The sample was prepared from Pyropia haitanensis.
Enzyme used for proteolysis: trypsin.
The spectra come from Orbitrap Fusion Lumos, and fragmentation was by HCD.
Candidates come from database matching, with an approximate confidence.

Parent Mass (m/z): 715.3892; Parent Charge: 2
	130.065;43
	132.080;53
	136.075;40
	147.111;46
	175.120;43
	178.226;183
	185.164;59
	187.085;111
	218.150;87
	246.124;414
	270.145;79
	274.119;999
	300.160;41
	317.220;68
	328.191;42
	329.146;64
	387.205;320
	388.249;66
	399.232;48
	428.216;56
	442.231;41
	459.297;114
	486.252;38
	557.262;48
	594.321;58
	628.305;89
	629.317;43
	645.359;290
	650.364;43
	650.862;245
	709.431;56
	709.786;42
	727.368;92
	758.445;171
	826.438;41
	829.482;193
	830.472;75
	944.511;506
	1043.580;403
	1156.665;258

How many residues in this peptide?
The peptide has 14 residues.

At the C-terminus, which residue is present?
Lysine, written K.

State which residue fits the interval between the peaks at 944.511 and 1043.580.
The two peaks differ by 99.069; this matches valine (V), residue mass 99.068.

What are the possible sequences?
{"SWLVDALGEAAVAK": 0.99}

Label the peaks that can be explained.
147.111 -> y1 | 218.150 -> y2 | 246.124 -> a2 | 274.119 -> b2 | 300.160 -> internal DAL | 317.220 -> y3 | 328.191 -> internal LVD | 329.146 -> internal GEAA | 387.205 -> b3 | 459.297 -> y5 | 645.359 -> y7 | 758.445 -> y8 | 829.482 -> y9 | 944.511 -> y10 | 1043.580 -> y11 | 1156.665 -> y12

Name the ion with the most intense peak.
m/z 274.119 corresponds to b2, i.e. the first 2 residues (SW), charge 1+.